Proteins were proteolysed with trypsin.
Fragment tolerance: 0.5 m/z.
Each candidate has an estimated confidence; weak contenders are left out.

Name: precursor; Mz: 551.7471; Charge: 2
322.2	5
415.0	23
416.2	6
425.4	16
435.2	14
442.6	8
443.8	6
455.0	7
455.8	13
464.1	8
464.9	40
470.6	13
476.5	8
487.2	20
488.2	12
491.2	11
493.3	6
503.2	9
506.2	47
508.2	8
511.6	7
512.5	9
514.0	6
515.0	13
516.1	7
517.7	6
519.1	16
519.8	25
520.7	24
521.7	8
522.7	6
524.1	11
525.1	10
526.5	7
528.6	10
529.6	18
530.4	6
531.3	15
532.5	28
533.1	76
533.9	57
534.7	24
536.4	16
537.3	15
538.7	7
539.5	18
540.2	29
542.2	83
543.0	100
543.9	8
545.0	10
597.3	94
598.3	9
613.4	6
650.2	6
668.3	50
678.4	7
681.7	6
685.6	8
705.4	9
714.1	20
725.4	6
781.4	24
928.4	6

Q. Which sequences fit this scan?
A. {"SSM(ox)LAGDSYR": "99%"}

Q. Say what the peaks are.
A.
mz,ion
425.4,y3 +SYR
540.2,y4 +D
597.3,y5 +G
668.3,y6 +A
781.4,y7 +L
464.9,y8 2+ +M(ox)
508.2,y9 2+ +S
322.2,b3 +SSM(ox)
435.2,b4 +L
506.2,b5 +A
678.4,b7 +GD
543.0,precursor-H2O 2+
598.3,y5 iso1

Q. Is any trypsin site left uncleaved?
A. Missed cleavages: none.

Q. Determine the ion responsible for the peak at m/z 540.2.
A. The peak at m/z 540.2 is y4: the last 4 residues (DSYR), charge 1+.

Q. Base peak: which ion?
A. m/z: 543.0 | Ion: precursor-H2O 2+ | Description: the whole peptide after loss of water